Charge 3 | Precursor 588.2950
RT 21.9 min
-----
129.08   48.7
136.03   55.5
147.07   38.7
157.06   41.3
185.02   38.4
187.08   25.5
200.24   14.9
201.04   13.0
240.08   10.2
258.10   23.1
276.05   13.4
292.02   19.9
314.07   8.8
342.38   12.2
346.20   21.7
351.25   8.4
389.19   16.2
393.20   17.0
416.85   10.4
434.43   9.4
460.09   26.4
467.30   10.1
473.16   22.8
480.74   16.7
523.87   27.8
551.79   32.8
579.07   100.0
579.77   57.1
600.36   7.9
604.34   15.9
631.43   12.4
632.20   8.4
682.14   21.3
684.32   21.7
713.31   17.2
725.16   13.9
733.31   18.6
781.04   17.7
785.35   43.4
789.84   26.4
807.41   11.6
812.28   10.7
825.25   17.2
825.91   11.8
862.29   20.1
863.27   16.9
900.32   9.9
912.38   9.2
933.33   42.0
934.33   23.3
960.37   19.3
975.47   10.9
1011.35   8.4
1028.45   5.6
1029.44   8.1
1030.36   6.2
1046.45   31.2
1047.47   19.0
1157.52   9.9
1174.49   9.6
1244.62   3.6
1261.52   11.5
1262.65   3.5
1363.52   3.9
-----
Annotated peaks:
| m/z | ion |
|---|---|
| 147.07 | y1 +K |
| 346.20 | y3 +KA |
| 604.34 | y5 +EE |
| 733.31 | y6 +E |
| 862.29 | y7 +E |
| 933.33 | y8 +A |
| 467.30 | y8 2+ |
| 1046.45 | y9 +L |
| 523.87 | y9 2+ |
| 1174.49 | y10 +Q |
| 1261.52 | y11 +S |
| 631.43 | y11 2+ |
| 682.14 | y12 2+ +T |
| 725.16 | y13 2+ +S |
| 789.84 | y14 2+ +E |
| 825.25 | y15 2+ +A |
| 185.02 | b2 +IA |
| 314.07 | b3 +E |
| 129.08 | y1-H2O |
| 1028.45 | y9-H2O |
| 1029.44 | y9-NH3 |
| 1157.52 | y10-NH3 |
| 1244.62 | y11-NH3 |
| 157.06 | a2 |
| 934.33 | y8 M+1 |
| 1047.47 | y9 M+1 |
| 1262.65 | y11 M+1 |
First choice: IAESTSQLAEEEEKAK, near certain
Modifications: none
Formula: C73H123N19O31
Calculated monoisotopic mass: 1761.8632 Da
Precursor error: -0.0 ppm
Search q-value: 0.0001

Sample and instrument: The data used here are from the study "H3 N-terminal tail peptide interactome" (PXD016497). The biological source of the sample is Xenopus laevis. Proteolytic enzyme: trypsin. MS2 spectra: HCD, acquired on Orbitrap Fusion. Fragments were measured at unit resolution, so match them within 0.5 m/z.